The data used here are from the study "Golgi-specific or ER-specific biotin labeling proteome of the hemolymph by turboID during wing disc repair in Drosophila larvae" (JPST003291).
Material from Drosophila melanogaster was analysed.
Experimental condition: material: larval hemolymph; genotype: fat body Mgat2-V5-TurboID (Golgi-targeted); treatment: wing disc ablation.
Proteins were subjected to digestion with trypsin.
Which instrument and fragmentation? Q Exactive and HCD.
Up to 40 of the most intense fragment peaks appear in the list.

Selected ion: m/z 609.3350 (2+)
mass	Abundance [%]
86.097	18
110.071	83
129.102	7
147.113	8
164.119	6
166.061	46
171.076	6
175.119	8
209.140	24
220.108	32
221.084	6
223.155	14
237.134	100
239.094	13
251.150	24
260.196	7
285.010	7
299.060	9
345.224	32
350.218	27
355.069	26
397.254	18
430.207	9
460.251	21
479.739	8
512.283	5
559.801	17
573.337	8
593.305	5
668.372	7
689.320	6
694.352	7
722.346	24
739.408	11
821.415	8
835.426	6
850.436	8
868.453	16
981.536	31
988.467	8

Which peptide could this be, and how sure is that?
1. VHLEAGVN[Deamidated]HIK, probability 99%

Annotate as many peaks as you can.
147.113 = y1; 260.196 = y2; 397.254 = y3; 512.283 = y4; 668.372 = y6; 739.408 = y7; 868.453 = y8; 981.536 = y9; 559.801 = y10²⁺; 237.134 = b2; 350.218 = b3; 821.415 = b8; 479.739 = b9²⁺; 129.102 = y1-H2O; 850.436 = y8-H2O; 209.140 = a2; 223.155 = int(HL-CO); 251.150 = int(HL); 86.097 = L/I immonium; 110.071 = H immonium

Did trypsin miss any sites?
None were missed.

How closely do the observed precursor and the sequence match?
The m/z should be 609.3355 in theory, so the error is -0.8 ppm.

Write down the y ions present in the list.
y1, y2, y3, y4, y6, y7, y8, y9 and y10.

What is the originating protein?
Larval serum protein 2 (Lsp2, Q24388), residues 555 to 565.